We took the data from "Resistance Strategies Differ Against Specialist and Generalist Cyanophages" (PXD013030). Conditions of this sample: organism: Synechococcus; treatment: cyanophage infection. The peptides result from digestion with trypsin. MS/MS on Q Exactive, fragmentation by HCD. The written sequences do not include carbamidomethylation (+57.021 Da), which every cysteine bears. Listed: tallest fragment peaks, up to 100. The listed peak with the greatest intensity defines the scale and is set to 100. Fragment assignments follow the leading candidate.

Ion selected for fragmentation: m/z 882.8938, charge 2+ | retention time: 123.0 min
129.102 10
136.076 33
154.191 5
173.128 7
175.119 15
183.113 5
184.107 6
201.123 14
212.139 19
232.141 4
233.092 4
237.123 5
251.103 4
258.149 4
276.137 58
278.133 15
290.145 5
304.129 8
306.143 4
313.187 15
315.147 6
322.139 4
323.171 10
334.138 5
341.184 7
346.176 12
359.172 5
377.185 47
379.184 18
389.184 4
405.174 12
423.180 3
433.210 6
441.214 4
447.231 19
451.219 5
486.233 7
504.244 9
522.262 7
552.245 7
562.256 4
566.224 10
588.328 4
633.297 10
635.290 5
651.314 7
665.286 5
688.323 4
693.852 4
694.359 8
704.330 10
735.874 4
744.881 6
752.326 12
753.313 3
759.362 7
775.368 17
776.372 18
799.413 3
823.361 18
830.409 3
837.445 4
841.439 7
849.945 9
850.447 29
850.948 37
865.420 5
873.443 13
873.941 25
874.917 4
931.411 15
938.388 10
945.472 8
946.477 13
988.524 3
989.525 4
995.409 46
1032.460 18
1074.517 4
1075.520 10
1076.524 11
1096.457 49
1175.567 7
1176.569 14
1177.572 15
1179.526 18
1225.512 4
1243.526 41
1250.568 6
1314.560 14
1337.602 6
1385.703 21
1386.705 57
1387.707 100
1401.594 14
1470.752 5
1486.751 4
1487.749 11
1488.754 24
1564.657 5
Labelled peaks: y_1 at 175.12; y_2 at 290.15; y_4 at 566.22; y_5 at 665.29; y_6 at 752.33; y_7 at 823.36; y_8 at 938.39; y_9 at 995.41; y_10 at 1096.46; y_11 at 1243.53; y_12 at 1314.56; y_13 at 1401.59; y_14 at 1564.66; b_2 at 201.12; b_4 at 451.22; y_6-CH4SO at 688.32; y_7-CH4SO at 759.36; y_9-CH4SO at 931.41; y_10-CH4SO at 1032.46; y_11-CH4SO at 1179.53; y_11-H2O at 1225.51; y_12-CH4SO at 1250.57; y_13-CH4SO at 1337.60; b_2-H2O at 183.11; b_3-H2O at 346.18; b_4-H2O at 433.21; b_5-H2O at 504.24; b_6-H2O at 651.31; a_2 at 173.13; internal YSA-H2O at 304.13; internal SAF at 306.14; internal YSA at 322.14; internal AFTG at 377.19; Imm-Y at 136.08
Match: VTYSAFTGDASVM[Oxidation]EDR
Posterior probability: 0.99
Mods: oxidation on M13
Elemental formula: C74H113N19O29S
Precursor mass error: +3.3 ppm
Backbone bonds with an ion: 13 of 15
Residues whose order the peaks leave open: V1-T2, M13-E14